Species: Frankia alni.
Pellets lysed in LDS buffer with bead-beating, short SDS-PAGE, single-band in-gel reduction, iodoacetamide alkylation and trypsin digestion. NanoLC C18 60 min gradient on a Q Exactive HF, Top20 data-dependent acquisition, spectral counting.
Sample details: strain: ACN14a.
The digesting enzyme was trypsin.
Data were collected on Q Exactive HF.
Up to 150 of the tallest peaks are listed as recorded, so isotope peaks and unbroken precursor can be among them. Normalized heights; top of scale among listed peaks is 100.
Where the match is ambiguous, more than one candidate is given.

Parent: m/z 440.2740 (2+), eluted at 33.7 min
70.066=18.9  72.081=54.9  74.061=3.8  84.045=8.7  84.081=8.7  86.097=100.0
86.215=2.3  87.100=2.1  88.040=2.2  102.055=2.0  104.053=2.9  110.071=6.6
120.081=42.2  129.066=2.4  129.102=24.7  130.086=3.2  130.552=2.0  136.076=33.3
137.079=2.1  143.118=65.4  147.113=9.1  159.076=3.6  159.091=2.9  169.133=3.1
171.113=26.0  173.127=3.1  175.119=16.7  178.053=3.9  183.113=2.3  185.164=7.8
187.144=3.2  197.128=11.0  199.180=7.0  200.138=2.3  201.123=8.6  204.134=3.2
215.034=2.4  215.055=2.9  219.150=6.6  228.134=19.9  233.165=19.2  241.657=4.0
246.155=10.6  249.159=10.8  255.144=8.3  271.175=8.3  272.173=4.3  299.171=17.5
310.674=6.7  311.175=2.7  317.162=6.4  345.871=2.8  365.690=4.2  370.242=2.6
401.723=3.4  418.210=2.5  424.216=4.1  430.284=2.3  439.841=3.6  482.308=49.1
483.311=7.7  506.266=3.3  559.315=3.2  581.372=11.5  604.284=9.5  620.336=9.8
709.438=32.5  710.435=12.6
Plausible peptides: {"AVGAVPLPR": "98%"}
Modified residues: none
Explained intensity: 60%
Bond coverage: 6 of 8
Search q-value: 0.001
Organism: Frankia alni
Ion assignments: 70.066 is P immonium, 72.081 is V immonium, 86.097 is L/I immonium, 87.100 is L/I immonium isotope, 129.066 is internal-GA, 143.118 is a2, 169.133 is internal-VP-CO, 171.113 is b2, 175.119 is y1, 197.128 is internal-VP, 200.138 is a3, 228.134 is b3, 241.657 is y4^2+, 255.144 is y2-NH3, 271.175 is a4, 272.173 is y2, 299.171 is b4, 482.308 is y4, 483.311 is y4 isotope, 581.372 is y5, 709.438 is y7, 710.435 is y7 isotope